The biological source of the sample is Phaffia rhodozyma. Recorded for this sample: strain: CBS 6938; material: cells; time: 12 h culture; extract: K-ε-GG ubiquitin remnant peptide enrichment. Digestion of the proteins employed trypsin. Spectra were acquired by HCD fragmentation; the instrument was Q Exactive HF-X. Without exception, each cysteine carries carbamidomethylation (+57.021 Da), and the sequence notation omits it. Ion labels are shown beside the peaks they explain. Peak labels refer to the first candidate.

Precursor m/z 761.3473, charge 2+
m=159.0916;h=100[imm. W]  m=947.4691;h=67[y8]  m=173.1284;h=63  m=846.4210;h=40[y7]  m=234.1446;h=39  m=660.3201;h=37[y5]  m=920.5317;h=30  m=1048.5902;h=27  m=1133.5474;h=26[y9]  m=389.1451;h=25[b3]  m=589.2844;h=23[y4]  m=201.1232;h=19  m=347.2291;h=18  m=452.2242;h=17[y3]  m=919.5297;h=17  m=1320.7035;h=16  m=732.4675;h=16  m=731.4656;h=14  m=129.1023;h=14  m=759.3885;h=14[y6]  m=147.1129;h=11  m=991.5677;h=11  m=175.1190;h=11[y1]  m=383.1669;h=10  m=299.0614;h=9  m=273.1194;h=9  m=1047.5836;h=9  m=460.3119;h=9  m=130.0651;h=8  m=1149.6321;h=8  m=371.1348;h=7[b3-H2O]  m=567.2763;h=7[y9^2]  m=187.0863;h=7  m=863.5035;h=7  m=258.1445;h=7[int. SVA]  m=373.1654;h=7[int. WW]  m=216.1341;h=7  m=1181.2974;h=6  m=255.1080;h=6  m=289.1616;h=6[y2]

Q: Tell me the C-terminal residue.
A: Arginine (R).

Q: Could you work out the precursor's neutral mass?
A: The value is 1520.680 Da, the product of (m/z − 1.00728) and 2.

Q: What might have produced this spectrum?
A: SDWWTSVAHYNR
Probability correct: 0.99

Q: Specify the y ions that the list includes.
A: y1, y2, y3, y4, y5, y6, y7, y8 and y9.

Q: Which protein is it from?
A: Pre-mrna-processing-splicing factor (A0A0F7STH4), residues 777 to 788.

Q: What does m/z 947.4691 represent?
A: m/z 947.4691 is assigned as y8, that is, the last 8 residues (TSVAHYNR), charge 1+.